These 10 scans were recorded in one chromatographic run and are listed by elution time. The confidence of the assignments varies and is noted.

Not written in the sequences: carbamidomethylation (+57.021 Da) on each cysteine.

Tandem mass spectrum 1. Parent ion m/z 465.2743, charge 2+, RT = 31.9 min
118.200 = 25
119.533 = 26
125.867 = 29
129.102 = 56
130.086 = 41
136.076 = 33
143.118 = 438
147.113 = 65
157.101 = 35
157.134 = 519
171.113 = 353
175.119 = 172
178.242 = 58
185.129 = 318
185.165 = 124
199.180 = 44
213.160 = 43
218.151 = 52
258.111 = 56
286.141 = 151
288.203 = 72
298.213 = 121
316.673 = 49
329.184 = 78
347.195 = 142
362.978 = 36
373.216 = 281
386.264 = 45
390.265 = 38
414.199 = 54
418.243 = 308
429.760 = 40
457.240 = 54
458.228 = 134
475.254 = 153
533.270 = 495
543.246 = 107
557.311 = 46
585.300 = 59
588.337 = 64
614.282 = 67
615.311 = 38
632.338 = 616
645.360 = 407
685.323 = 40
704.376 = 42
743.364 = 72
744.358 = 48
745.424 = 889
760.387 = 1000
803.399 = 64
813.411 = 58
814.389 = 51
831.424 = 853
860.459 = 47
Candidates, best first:
1. AILVDKDR [95%]
Matched peaks: 175.119 [y1+], 418.243 [y3+], 533.270 [y4+], 632.338 [y5+], 316.673 [y5++], 745.424 [y6+], 373.216 [y6++], 429.760 [y7++], 185.129 [b2+], 298.213 [b3+], 615.311 [y5-NH3+], 157.134 [a2+], 185.165 [LV-CO internal], 213.160 [LV internal], 458.228 [VDKD internal]
Probable co-eluting peptide: VADGLQEAK (2+, m/z 465.75): 147.113 [y1+], 171.113 [b2+], 218.151 [y2+], 286.141 [b3+], 347.195 [y3+], 475.254 [y4+], 588.337 [y5+], 645.360 [y6+], 760.387 [y7+], 831.424 [y8+]

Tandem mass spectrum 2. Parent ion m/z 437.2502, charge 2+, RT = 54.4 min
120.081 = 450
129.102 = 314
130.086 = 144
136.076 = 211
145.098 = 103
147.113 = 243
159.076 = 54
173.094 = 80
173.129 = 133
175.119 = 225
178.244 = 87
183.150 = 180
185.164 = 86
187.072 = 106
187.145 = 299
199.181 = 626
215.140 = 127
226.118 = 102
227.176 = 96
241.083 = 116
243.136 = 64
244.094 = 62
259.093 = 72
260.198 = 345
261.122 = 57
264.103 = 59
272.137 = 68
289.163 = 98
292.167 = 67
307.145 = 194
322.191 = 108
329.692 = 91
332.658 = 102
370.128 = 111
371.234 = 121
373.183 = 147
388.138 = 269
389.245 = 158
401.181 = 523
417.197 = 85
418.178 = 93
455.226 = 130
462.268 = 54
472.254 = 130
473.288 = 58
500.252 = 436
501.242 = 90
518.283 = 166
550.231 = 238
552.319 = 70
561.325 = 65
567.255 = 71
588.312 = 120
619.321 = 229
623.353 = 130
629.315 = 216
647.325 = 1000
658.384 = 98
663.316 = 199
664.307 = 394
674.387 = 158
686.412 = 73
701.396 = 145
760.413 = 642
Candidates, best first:
1. IIEEELK [98%]
Matched peaks: 147.113 [y1+], 260.198 [y2+], 389.245 [y3+], 518.283 [y4+], 647.325 [y5+], 760.413 [y6+], 227.176 [b2+], 129.102 [y1-H2O+], 130.086 [y1-NH3+], 371.234 [y3-H2O+], 629.315 [y5-H2O+], 199.181 [a2+], 370.128 [EEE-H2O internal], 388.138 [EEE internal]

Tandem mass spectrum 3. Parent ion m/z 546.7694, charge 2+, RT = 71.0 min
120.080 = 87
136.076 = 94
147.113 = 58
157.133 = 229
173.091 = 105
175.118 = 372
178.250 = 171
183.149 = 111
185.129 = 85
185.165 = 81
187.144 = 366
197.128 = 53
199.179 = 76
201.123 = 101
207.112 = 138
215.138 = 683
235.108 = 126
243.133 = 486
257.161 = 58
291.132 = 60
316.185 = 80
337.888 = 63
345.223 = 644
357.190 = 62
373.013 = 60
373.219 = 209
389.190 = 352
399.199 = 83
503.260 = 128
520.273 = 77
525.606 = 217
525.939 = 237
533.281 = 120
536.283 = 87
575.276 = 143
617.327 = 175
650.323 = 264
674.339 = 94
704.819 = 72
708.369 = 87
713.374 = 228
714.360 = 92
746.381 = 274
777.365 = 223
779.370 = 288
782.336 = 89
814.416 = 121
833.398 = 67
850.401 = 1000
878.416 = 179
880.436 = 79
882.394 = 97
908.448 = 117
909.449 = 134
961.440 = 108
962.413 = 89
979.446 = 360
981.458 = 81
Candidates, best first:
1. IEAENFVDR [98%]
Matched peaks: 175.118 [y1+], 536.283 [y4+], 650.323 [y5+], 779.370 [y6+], 850.401 [y7+], 979.446 [y8+], 243.133 [b2+], 961.440 [y8-H2O+], 962.413 [y8-NH3+], 215.138 [a2+], 120.080 [imm F]

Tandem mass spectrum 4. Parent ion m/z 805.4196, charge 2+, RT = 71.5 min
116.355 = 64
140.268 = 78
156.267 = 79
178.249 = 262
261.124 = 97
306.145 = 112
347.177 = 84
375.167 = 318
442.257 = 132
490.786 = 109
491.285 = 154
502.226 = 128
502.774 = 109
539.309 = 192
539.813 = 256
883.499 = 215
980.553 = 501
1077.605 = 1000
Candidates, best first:
1. ASPYNPPPPSSQVIR [60%]
Matched peaks: 883.499 [y8+], 442.257 [y8++], 980.553 [y9+], 490.786 [y9++], 1077.605 [y10+], 539.309 [y10++], 261.124 [PY internal], 375.167 [PYN internal], 539.813 [y10++ isotope]

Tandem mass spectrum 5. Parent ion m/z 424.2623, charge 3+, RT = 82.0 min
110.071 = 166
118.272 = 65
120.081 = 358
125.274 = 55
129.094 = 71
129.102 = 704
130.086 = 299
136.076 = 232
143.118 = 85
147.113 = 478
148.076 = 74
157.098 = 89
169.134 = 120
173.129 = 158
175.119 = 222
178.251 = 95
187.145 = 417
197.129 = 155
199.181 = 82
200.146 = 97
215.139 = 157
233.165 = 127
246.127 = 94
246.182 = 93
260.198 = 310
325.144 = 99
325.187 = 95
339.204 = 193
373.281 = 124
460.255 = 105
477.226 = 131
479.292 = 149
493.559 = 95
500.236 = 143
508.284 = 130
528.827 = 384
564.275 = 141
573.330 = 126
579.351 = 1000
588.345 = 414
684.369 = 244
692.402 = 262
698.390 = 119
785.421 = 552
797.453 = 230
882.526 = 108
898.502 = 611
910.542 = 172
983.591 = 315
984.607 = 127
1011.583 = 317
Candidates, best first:
1. ITVIRGEELLK [95%]
Matched peaks: 147.113 [y1+], 260.198 [y2+], 373.281 [y3+], 187.145 [y3++], 479.292 [y8++], 528.827 [y9++], 579.351 [y10++], 215.139 [b2+], 898.502 [b8+], 1011.583 [b9+], 129.102 [y1-H2O+], 130.086 [y1-NH3+], 197.129 [b2-H2O+], 983.591 [a9+]

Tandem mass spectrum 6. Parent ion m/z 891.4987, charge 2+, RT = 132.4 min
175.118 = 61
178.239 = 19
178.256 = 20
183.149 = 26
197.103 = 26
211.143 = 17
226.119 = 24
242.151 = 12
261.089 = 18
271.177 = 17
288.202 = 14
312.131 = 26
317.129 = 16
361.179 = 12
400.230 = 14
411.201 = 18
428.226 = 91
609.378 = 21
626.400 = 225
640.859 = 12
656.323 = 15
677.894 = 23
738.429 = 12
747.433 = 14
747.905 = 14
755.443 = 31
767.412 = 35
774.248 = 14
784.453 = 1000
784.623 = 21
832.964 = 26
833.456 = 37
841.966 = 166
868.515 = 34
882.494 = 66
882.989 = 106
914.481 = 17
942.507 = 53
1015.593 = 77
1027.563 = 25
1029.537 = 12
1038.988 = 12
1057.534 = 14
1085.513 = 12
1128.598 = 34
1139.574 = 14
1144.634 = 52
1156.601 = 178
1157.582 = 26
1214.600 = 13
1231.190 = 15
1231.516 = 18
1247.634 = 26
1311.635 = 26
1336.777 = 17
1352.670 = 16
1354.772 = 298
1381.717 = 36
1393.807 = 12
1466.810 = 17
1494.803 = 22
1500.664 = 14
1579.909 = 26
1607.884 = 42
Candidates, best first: no reliable match

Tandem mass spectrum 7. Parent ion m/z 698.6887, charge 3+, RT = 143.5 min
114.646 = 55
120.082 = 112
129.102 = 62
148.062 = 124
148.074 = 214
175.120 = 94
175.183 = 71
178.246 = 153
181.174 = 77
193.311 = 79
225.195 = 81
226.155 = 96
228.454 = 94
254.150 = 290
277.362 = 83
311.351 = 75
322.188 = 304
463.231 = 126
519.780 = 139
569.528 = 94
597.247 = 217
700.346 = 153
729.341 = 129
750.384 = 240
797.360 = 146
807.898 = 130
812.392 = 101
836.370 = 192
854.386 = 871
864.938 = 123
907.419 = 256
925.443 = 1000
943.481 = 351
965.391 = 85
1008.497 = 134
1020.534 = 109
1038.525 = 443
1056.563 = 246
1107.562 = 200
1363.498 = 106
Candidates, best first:
1. DALKDADLTILAGTVCDFR [90%]
Matched peaks: 175.120 [y1+], 322.188 [y2+], 597.247 [y4+], 797.360 [y6+], 854.386 [y7+], 729.341 [b7+], 943.481 [b9+], 1056.563 [b10+], 836.370 [y7-H2O+], 907.419 [y8-H2O+], 463.231 [b9-H2O++], 519.780 [b10-H2O++], 120.082 [imm F]

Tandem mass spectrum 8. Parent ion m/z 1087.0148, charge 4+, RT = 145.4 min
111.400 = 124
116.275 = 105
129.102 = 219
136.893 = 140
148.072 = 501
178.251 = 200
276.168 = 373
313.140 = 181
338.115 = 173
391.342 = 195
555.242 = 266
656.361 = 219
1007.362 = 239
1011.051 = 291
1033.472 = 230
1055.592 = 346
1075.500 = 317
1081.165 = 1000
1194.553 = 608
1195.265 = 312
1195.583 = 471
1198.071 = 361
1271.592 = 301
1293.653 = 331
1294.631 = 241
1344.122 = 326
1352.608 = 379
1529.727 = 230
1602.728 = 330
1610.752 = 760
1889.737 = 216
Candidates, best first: unknown

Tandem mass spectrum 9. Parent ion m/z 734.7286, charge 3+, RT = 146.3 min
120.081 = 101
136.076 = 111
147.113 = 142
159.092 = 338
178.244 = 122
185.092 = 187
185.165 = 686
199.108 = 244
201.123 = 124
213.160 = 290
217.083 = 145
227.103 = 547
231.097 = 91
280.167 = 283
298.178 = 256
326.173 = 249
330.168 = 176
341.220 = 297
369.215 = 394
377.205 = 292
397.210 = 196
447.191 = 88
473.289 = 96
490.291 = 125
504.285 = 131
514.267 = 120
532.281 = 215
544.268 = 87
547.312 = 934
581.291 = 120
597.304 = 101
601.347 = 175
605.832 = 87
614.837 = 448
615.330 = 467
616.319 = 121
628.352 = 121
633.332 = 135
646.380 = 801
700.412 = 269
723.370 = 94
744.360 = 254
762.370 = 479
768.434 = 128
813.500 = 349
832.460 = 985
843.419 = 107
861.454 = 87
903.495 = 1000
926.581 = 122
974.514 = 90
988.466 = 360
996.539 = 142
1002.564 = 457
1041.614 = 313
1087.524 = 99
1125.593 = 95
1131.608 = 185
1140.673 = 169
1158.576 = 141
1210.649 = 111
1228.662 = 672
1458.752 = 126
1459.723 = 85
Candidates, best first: none found

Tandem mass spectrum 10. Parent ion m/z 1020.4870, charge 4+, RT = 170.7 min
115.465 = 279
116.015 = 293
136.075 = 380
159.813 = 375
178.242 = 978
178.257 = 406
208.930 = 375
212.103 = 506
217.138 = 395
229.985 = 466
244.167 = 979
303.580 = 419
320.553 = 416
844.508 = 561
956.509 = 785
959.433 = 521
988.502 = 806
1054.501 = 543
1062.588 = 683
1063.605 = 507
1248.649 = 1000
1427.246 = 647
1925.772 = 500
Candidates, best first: unassigned

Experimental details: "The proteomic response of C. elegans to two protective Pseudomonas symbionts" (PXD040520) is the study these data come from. The sample is from Caenorhabditis elegans. Conditions of this sample: material: whole body; genotype: wild type; treatment: Escherichia coli OP50 (control); time: 12 h post L4 (young adult); medium: peptone-free medium plates. Digestion was done with trypsin. Mass spectrometer: Orbitrap Fusion Lumos. Fragmentation method: HCD.